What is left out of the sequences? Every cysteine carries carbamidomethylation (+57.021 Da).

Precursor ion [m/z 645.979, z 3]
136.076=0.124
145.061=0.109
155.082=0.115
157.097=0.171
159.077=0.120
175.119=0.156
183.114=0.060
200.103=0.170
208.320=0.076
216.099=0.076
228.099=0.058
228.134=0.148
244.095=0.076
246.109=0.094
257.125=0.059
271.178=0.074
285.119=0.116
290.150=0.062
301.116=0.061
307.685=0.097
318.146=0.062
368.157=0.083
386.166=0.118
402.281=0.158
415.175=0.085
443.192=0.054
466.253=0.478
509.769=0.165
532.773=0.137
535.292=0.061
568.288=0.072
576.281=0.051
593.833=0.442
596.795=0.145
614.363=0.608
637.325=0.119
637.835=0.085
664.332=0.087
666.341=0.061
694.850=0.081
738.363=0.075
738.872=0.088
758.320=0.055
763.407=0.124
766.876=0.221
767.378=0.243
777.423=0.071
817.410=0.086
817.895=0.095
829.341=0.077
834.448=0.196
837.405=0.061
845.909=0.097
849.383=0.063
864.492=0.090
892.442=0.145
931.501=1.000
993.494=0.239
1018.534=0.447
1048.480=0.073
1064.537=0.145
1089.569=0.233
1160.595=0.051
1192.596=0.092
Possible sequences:
* SGTGTGSGGNAASPGYPDKVR, high, 99%
PTMs: none
Cleavages seen: 14 of 20
Neutral mass: 1934.915 Da
Order not fixed by the main ion series: S1-G2, G4-T5, G9-A11, P17-D18, K19-V20
Annotation: 136.076 (immonium Y) | 145.061 (b2) | 155.082 (int PG) | 159.077 (int GT) | 175.119 (y1) | 216.099 (int GTG) | 228.099 (b3-H2O) | 246.109 (b3) | 257.125 (int NAA) | 285.119 (b4-H2O) | 307.685 (y5^2+) | 318.146 (int PGY) | 386.166 (b5-H2O) | 402.281 (y3) | 443.192 (b6-H2O) | 466.253 (y8^2+) | 509.769 (y9^2+) | 614.363 (y5) | 666.341 (y13^2+) | 694.850 (y14^2+) | 738.363 (y15^2+) | 766.876 (y16^2+) | 767.378 (y16^2+ isotope) | 777.423 (y6) | 829.341 (b11-H2O) | 834.448 (y7) | 837.405 (y18-NH3^2+) | 845.909 (y18^2+) | 931.501 (y8) | 1018.534 (y9) | 1089.569 (y10)

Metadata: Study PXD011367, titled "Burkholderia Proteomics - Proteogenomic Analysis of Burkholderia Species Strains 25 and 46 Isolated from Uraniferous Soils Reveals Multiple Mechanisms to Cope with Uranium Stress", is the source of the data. Organism: Burkholderia sp. H5.7(2011). Experimental condition: strain: SRS-46; genome: SAMN08567954; material: cells; treatment: untreated (no uranium); dose: 0 µM uranium; time: 1 day; medium: 4 M medium with 0.04% yeast extract. The enzyme used for digestion was trypsin. The instrument in this experiment was Q Exactive.